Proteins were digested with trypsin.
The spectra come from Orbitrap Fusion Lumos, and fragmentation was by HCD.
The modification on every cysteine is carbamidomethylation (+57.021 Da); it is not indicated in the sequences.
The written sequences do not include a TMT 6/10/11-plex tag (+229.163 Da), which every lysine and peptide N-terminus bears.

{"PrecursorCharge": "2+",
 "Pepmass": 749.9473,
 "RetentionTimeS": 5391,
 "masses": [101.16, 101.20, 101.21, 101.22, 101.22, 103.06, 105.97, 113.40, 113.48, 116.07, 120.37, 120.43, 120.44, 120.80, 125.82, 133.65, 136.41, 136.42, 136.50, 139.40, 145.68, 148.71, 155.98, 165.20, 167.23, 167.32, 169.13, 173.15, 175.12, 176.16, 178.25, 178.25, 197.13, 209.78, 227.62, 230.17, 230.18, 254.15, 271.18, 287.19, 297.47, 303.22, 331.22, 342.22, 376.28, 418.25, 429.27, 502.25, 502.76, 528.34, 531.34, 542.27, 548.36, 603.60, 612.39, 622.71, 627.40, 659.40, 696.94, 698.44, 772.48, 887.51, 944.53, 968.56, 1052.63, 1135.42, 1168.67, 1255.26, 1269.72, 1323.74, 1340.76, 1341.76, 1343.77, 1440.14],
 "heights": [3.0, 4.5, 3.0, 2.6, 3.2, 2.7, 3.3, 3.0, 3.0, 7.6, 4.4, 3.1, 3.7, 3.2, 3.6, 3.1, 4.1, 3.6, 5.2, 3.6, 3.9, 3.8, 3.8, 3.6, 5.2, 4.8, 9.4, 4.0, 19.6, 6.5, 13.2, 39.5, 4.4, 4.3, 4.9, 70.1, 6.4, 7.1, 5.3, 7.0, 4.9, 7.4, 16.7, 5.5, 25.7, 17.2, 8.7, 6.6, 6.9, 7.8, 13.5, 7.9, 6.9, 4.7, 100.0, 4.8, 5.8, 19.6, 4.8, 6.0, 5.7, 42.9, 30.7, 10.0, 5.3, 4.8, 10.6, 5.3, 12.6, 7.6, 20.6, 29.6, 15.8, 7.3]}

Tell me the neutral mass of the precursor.
Result 1497.880 Da; calc: (m/z − 1.00728) × 2.

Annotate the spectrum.
y(1) at 175.12, y(6) at 612.39, y(9) at 968.56, y(11) at 1168.67, b(1) at 331.22, b(2) at 418.25, b(3) at 531.34, b(4) at 659.40, b(5) at 772.48, b(6) at 887.51, b(7) at 944.53, y(2)-NH3 at 271.18, y(3)-NH3 at 342.22, a(1) at 303.22, internal GPV at 254.15, cleaved tag at 230.17

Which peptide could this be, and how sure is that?
TSLQLDGPVALR, 99%

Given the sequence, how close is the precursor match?
Expected m/z 749.9432; deviation +5.5 ppm.